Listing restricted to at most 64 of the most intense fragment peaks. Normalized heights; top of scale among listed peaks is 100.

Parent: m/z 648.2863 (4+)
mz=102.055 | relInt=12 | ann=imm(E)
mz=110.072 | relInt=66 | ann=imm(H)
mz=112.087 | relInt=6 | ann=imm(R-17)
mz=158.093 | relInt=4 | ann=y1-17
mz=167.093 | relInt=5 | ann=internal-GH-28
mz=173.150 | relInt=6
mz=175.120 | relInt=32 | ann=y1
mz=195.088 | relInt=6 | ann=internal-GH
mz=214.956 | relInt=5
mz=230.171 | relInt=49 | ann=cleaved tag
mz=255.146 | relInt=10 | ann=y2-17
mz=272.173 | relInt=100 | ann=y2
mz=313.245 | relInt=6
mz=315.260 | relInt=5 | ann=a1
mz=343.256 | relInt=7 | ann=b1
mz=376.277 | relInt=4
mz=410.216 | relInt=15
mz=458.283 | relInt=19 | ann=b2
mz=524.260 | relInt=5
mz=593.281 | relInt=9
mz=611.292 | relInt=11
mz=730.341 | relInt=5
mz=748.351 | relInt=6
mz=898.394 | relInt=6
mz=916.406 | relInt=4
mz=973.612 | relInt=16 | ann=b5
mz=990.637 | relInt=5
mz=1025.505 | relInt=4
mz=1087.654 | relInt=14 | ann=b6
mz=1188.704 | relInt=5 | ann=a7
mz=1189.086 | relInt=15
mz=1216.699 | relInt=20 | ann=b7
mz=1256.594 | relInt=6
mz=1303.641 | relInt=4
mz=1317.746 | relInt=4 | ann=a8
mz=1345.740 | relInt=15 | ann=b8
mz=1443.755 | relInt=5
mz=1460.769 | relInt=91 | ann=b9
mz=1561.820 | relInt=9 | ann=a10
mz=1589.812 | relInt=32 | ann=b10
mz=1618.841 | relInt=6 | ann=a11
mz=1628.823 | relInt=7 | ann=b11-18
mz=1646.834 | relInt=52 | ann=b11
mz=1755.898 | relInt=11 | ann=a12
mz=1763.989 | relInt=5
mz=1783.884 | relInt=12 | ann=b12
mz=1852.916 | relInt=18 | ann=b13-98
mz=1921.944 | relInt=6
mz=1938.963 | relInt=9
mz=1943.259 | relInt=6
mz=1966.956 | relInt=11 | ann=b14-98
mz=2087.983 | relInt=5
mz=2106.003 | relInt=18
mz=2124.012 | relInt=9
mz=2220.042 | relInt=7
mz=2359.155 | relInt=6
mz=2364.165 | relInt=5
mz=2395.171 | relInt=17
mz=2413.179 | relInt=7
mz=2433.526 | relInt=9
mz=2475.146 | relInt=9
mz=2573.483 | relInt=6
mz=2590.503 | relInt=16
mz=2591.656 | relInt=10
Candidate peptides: {"(tmt)-IDASK(tmt)NEEDEGHS(ph)NSS(ph)PR": 0.60, "(tmt)-IDASK(tmt)NEEDEGHSNS(ph)S(ph)PR": 0.30, "(tmt)-IDASK(tmt)NEEDEGHS(ph)NS(ph)SPR": 0.05}
The doubt is over which residue is modified.
Protein: Heterogeneous nuclear ribonucleoprotein D0 (HNRNPD, Q14103)
Position in protein: 68-85
Taxon: Homo sapiens
Measured neutral mass: 2589.116 Da

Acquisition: Sample: Homo sapiens. Sample conditions: strain: iPSC line with NKX2-1 GFP and SFTPC tdTomato reporters; material: iPSC-derived alveolar epithelial type 2 cells; genotype: doxycycline-inducible KRAS G12D in AAVS1; extract: phosphopeptide enrichment; tmt mix: doxycycline vs vehicle. Cleavage enzyme: trypsin. Note that the instrument was Q Exactive HF-X. The peak lists were processed by MaxQuant, which moves fragments of known charge to their 1+ m/z.